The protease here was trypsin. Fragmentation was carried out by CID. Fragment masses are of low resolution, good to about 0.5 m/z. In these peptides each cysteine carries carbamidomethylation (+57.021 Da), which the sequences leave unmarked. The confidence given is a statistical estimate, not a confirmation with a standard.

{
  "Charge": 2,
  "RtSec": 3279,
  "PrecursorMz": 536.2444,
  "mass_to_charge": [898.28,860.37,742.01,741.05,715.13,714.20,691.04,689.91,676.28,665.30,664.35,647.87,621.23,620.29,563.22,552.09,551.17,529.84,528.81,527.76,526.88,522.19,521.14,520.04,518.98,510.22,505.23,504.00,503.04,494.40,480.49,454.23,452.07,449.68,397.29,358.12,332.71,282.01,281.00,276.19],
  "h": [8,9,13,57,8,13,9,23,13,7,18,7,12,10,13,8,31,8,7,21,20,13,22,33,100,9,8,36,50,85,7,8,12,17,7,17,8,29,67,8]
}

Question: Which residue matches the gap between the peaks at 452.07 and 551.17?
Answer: The peaks are 99.10 apart, matching valine (V) with residue mass 99.07.

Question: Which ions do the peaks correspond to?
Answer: 358.12 y4, 620.29 y6, 898.28 y8, 449.68 y8²⁺, 452.07 b3, 551.17 b4, 714.20 b5, 552.09 b4+i, 715.13 b5+i

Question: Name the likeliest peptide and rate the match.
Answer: [+42.0106]-MDYVYGPGK
Conf.: firm, 99%

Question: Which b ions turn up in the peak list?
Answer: b3, b4 and b5.